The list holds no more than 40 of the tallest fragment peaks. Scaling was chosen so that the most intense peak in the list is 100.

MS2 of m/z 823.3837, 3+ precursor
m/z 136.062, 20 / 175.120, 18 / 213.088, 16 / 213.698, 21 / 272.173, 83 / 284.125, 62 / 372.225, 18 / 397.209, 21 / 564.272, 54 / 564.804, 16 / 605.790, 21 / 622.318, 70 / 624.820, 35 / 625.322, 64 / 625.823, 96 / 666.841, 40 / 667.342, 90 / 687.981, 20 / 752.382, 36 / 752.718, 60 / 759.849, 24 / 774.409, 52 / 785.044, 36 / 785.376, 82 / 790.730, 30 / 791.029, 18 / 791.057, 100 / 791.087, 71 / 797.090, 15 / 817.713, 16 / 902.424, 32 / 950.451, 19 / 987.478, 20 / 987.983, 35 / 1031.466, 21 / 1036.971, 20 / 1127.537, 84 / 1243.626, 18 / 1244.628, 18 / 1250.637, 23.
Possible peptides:
- DPALC(cam)QHKPLT(ph)PQGDELSEPR: 90%
Chemical formula: C101H163N30O38PS; Monoisotopic mass: 2467.1203 Da; Intensity explained: 48%; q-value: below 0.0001; Protein: Ubiquitin carboxyl-terminal hydrolase 32 (USP32, Q8NFA0); Taxon: Homo sapiens; Measured neutral mass: 2467.129 Da; Order not fixed by the main ion series: C5-K8, P9-T11, P12-Q13, G14-E19
Annotation:
m/z 136.062, 20 = none / 175.120, 18 = y1 / 213.088, 16 = b2 / 213.698, 21 = none / 272.173, 83 = y2 / 284.125, 62 = b3 / 372.225, 18 = none / 397.209, 21 = b4 / 564.272, 54 = y10++ / 564.804, 16 = none / 605.790, 21 = y11-H3PO4++ / 622.318, 70 = b11-H3PO4++ / 624.820, 35 = none / 625.322, 64 = none / 625.823, 96 = none / 666.841, 40 = none / 667.342, 90 = none / 687.981, 20 = none / 752.382, 36 = none / 752.718, 60 = none / 759.849, 24 = y13++ / 774.409, 52 = none / 785.044, 36 = y20+++ / 785.376, 82 = y20+++ iso1 / 790.730, 30 = precursor-H3PO4+++ / 791.029, 18 = none / 791.057, 100 = none / 791.087, 71 = none / 797.090, 15 = none / 817.713, 16 = precursor-NH3+++ / 902.424, 32 = y8 / 950.451, 19 = b8 / 987.478, 20 = y17-H3PO4++ / 987.983, 35 = y17-H3PO4++ iso1 / 1031.466, 21 = none / 1036.971, 20 = none / 1127.537, 84 = y10 / 1243.626, 18 = b11-H3PO4 / 1244.628, 18 = b11-H3PO4 iso1 / 1250.637, 23 = none.

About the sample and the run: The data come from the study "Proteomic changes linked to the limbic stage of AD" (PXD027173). Origin (species): Homo sapiens. Cryostat sections lysed in SDS/DTT, alkylated, ethanol precipitated; lysines chemically acetylated with NAS-d3 for global/acetylome, or Fe(III)-IMAC phosphopeptide enrichment; tryptic digestion; nanoLC C18 on Q Exactive HF-X, top20 or top15 DDA. Sample details: material: brain tissue, perirhinal cortex; clinical group: Alzheimer's disease (Braak stage III-IV); extract: Fe(III)-IMAC phosphopeptide enrichment. For digestion, trypsin was used. Tandem mass spectra were obtained by HCD.